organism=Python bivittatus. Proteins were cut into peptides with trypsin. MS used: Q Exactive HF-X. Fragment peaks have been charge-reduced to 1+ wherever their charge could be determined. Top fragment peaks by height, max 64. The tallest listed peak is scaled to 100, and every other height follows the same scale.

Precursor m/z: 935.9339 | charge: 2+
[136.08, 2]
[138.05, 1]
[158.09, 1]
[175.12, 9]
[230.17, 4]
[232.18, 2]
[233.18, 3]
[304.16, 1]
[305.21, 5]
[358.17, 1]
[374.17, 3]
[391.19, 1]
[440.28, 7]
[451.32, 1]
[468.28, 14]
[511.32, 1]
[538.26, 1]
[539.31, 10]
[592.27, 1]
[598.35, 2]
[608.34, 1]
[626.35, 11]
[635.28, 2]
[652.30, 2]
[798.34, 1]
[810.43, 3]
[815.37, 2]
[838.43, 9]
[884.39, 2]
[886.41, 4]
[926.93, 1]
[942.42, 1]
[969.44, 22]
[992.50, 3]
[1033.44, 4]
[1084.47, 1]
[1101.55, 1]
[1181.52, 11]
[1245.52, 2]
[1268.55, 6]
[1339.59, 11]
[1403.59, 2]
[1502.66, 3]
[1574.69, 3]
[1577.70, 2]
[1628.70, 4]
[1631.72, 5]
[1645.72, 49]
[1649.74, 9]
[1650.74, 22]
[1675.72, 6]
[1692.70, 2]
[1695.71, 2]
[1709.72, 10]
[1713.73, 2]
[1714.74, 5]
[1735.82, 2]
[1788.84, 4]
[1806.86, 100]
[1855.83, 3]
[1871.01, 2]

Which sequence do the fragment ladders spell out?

For the precursor at m/z 935.9339 in charge state 2+, the neutral mass is 1869.853 Da.

Beginning at water plus a proton (19.018), read the y ions from the C-terminus:
y1 175.12: +156.10 = R
y2 304.16: +129.04 = E
y3 391.19: +87.03 = S
y4 538.26: +147.07 = F
y5 652.30: +114.04 = N
y6 815.37: +163.07 = Y
y7 886.41: +71.04 = A
y8 1033.44: +147.03 = M(+15.99)
y10 1245.52: +212.08 = a gap that may be D + P (this step gives no order)
y12 1403.59: +158.07 = a gap that may be A + S, or G + T (this step gives no order)
The whole peptide (MH+) lies 467.27 above the last y ion, matching Y with the terminal +304.21

Series: b; read from: N-terminus; start: a proton (1.007):
b1 468.28: +467.27 = Y with the terminal +304.21
b2 539.31: +71.03 = A
b3 626.35: +87.04 = S
b5 838.43: +212.08 = a gap that may be D + P (this step gives no order)

Combined: (+304.21)-YAS{212.08}M(+15.99)AYNFSER. These steps give only the mass of each gap.

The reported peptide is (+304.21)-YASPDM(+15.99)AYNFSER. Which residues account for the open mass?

Gap 212.08 -> PD (212.080)
Calculated mass 1869.853 Da; observed 1869.853 Da.

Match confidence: 99%
Annotated peaks: 136.08: immonium Y, 158.09: y1-17, 175.12: y1, 304.16: y2, 305.21: cleaved tag, 374.17: y3-17, 391.19: y3, 440.28: a1, 468.28: b1, 511.32: a2, 538.26: y4, 539.31: b2, 598.35: a3, 608.34: b3-18, 626.35: b3, 635.28: y5-17, 652.30: y5, 798.34: y6-17, 810.43: a5, 815.37: y6, 838.43: b5, 886.41: y7, 926.93: precursor-18(2+), 969.44: y8-64, 992.50: b7-64, 1033.44: y8, 1084.47: y9-64, 1181.52: y10-64, 1245.52: y10, 1268.55: y11-64, 1339.59: y12-64, 1403.59: y12